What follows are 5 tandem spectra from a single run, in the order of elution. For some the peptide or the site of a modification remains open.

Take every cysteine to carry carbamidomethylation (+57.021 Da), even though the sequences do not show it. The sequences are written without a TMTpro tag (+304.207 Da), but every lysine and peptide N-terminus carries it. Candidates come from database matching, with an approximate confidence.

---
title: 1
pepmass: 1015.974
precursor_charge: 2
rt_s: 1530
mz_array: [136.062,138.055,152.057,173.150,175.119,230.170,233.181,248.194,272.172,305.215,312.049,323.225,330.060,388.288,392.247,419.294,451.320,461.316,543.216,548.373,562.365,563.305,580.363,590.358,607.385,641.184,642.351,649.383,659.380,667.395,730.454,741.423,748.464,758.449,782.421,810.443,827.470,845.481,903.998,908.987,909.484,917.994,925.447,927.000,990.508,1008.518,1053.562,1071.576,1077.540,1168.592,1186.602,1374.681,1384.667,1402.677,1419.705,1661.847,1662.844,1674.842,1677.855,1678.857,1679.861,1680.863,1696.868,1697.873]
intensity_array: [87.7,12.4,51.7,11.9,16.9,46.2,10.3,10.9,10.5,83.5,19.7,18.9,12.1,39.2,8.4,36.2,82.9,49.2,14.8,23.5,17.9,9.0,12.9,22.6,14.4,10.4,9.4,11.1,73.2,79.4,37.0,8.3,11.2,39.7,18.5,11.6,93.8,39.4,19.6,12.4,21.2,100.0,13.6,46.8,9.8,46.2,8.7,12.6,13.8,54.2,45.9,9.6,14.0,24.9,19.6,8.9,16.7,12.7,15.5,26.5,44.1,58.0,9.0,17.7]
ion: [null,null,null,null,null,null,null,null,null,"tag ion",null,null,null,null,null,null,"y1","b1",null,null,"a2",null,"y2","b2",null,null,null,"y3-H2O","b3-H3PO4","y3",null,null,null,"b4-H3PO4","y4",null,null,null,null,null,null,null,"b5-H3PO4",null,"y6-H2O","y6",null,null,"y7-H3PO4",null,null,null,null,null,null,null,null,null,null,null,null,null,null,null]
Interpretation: RES(ph)VS(ph)PEDSEK - confident, 98%
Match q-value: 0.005
Measured neutral mass: 2029.933 Da

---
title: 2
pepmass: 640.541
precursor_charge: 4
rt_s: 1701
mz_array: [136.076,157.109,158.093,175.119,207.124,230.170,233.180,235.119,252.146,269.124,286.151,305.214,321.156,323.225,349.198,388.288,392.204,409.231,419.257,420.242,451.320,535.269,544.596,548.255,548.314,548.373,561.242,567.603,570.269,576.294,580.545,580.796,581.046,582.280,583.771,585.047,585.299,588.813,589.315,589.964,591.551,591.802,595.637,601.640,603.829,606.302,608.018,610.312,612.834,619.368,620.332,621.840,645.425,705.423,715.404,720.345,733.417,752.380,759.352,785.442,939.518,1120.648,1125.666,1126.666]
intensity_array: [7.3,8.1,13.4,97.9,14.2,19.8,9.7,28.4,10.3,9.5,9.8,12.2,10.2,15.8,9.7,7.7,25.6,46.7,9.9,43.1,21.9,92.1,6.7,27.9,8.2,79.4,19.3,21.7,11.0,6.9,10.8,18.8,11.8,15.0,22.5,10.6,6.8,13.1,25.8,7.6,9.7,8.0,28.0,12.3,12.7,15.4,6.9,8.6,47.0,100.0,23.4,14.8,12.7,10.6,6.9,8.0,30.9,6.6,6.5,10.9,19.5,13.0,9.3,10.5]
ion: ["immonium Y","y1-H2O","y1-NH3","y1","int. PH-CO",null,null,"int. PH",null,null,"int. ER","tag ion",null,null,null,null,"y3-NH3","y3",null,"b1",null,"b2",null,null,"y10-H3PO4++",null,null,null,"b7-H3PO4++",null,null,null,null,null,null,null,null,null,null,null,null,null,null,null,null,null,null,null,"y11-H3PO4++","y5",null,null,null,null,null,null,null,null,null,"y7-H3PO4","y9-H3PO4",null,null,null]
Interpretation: DDTS(ph)RYDERPGPS(ph)PLPHR - leaning, 70%; DDT(ph)SRYDERPGPS(ph)PLPHR - doubtful, 25%; DDTSRY(ph)DERPGPS(ph)PLPHR - doubtful, 5%
The doubt is over which residue is modified.
Measured neutral mass: 2558.135 Da

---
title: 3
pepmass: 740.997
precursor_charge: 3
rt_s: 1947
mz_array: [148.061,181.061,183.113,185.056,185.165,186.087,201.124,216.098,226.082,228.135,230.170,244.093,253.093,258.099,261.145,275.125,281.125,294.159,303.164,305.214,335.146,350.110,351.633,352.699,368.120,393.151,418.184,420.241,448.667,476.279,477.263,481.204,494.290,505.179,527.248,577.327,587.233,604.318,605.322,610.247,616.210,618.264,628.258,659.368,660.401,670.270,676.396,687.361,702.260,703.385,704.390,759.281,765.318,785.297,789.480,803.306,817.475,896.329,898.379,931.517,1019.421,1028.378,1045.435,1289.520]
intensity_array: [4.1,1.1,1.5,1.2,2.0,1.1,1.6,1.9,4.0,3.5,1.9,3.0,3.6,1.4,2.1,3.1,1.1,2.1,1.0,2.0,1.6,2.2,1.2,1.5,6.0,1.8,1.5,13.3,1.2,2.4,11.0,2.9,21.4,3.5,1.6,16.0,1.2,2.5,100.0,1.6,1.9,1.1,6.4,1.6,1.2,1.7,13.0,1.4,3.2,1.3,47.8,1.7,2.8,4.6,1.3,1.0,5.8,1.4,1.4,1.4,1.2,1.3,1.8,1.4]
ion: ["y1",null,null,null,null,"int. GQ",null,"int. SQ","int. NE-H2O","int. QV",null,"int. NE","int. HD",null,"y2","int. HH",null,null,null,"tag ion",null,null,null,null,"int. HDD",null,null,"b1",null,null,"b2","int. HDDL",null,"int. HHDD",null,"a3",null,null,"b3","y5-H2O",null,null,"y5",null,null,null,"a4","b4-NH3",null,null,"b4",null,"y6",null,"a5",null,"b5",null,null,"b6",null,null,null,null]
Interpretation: DGQVINET(ph)SQHHDDLE - tentative, 50%; DGQVINETS(ph)QHHDDLE - tentative, 50%
The doubt is over which residue is modified.
Measured neutral mass: 2219.969 Da

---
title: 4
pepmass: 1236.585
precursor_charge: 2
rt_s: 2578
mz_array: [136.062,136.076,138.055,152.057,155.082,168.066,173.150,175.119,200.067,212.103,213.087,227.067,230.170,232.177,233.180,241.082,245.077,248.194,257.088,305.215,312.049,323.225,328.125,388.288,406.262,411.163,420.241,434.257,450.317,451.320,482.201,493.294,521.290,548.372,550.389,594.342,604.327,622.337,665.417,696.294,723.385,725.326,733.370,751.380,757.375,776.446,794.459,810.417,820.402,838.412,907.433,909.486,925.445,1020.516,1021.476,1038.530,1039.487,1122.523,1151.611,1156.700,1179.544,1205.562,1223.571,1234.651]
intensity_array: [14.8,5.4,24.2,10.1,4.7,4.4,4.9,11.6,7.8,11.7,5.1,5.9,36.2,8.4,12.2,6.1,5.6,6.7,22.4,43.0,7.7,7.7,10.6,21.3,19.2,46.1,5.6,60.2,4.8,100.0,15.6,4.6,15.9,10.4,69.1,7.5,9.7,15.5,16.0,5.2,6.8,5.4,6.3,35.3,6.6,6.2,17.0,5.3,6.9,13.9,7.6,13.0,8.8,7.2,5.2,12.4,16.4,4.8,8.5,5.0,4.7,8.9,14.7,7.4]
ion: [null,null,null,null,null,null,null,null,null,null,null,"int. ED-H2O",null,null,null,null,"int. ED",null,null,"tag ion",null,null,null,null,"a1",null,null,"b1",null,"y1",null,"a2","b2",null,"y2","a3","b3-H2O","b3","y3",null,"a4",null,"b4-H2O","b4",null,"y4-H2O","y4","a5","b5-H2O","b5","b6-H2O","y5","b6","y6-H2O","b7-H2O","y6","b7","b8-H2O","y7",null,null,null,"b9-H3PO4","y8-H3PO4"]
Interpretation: ESTESSNTT(ph)IEDEDVK - leaning, 80%; ESTESSNT(ph)TIEDEDVK - doubtful, 15%
The doubt is over which residue is modified.
Measured neutral mass: 2471.155 Da

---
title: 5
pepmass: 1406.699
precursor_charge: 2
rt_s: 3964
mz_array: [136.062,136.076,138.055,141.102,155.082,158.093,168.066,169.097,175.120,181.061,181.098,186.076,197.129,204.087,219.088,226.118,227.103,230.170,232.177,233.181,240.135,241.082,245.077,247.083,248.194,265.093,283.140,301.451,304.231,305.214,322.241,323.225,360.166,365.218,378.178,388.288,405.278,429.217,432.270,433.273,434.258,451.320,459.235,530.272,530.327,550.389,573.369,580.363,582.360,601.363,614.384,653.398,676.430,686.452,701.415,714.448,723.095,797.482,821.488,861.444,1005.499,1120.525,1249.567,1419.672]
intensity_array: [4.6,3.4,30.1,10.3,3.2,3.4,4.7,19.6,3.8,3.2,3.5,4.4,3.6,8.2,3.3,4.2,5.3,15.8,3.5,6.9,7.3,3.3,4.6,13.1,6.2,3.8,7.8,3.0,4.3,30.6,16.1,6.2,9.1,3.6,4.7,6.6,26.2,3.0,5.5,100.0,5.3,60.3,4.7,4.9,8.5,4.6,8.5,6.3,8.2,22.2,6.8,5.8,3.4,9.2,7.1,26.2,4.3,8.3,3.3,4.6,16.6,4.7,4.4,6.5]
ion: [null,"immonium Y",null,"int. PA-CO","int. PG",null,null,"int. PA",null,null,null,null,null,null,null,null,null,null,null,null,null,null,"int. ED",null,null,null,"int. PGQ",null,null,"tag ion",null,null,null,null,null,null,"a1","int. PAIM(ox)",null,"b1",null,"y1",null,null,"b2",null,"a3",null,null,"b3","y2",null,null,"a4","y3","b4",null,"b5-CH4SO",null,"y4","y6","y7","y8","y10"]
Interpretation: QPAIM(ox)PGQSYGLEDGSCSYK - confident, 98%
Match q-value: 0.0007
Measured neutral mass: 2811.383 Da

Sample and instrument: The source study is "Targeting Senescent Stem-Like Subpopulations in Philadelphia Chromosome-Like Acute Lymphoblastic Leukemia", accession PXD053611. organism=Mus musculus. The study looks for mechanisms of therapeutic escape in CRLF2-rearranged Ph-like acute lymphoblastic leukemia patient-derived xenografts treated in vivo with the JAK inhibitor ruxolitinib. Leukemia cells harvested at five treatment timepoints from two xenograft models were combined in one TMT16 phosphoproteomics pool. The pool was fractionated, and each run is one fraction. Sample details: run type: fraction series; material: leukemia cells from xenograft; health: CRLF2-rearranged Ph-like B-cell acute lymphoblastic leukemia; treatment: ruxolitinib in vivo; extract: TiO2 phosphopeptide enrichment; mixed channels: ruxolitinib 0, 3, 7, 28, 56 days in two xenograft models; fraction: 5. Protease used: trypsin. Fragmentation: HCD; instrument: Q Exactive HF.